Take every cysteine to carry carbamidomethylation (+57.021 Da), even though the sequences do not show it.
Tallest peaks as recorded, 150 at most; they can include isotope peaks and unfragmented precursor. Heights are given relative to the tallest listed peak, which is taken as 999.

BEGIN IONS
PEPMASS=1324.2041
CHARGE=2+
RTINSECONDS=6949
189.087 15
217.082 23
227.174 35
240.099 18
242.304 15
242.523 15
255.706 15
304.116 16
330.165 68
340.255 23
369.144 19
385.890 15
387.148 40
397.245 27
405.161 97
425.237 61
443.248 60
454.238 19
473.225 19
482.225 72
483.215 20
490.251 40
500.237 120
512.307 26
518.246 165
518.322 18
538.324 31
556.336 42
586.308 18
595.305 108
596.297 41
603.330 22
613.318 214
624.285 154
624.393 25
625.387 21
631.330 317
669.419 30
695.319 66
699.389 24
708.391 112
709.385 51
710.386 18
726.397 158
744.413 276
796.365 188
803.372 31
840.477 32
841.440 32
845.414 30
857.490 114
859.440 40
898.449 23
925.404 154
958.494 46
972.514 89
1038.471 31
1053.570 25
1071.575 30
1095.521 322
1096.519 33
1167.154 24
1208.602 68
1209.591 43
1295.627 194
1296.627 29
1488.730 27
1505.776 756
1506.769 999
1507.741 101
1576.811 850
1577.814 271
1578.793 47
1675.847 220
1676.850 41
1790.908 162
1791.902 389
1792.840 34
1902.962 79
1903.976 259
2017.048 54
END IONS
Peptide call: STSEILLLDVAPLSLGIETAGGMMTK [very strong, 99%]
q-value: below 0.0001
Order taken from the database: S1-T2, S3-E4, P12-L13, G16-I17, G21-K26
Labelled peaks:
mz,ion
189.09,b2
217.08,internal SE
227.17,internal IL
330.17,internal SEI
387.15,b4-H2O
405.16,b4
443.25,internal SEIL
490.25,a5
500.24,b5-H2O
518.25,b5
603.33,a6
613.32,b6-H2O
624.29,y6
631.33,b6
695.32,y7
726.40,b7-H2O
744.41,b7
796.37,y8
857.49,b8
925.40,y9
972.51,b9
1053.57,b10-H2O
1071.58,b10
1095.52,y11
1096.52,y11 iso1
1208.60,y12
1295.63,y13
1296.63,y13 iso1
1488.73,y15-NH3
1505.78,y15
1506.77,y15 iso1
1576.81,y16
1577.81,y16 iso1
1675.85,y17
1676.85,y17 iso1
1790.91,y18
1903.98,y19
2017.05,y20

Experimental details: Sample source (organism): Sordaria macrospora. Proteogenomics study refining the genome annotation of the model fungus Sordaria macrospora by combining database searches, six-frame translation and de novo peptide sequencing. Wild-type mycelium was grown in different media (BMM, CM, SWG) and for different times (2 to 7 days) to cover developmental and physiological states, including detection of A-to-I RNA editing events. The proteins were cleaved with trypsin.